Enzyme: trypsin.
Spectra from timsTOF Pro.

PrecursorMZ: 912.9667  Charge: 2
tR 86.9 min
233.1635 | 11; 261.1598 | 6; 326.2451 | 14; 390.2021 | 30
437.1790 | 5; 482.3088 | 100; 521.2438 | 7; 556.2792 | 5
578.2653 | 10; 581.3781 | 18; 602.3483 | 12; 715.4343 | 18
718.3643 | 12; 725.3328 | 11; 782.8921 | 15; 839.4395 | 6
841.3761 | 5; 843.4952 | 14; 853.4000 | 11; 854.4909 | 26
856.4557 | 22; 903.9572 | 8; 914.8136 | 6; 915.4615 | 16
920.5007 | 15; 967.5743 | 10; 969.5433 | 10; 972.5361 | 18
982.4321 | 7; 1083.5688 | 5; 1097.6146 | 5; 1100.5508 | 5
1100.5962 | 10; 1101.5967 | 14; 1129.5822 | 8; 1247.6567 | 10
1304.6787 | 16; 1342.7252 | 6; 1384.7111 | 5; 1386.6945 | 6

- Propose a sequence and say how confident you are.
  {"LFEMGFQEQLNDIIK": "99%"}

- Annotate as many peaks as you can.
  233.16,a2
261.16,b2
390.20,b3
521.24,b4
578.27,b5
602.35,y5
715.43,y6
718.36,y12++
725.33,b6
782.89,y13++
843.50,y7
853.40,b7
903.96,precursor-H2O++
972.54,y8
982.43,b8
1083.57,y9-NH3
1100.60,y9
1101.60,y9 M+1
1247.66,y10
1304.68,y11

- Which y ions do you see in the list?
  y5, y6, y7, y8, y9, y10, y11, y12 and y13.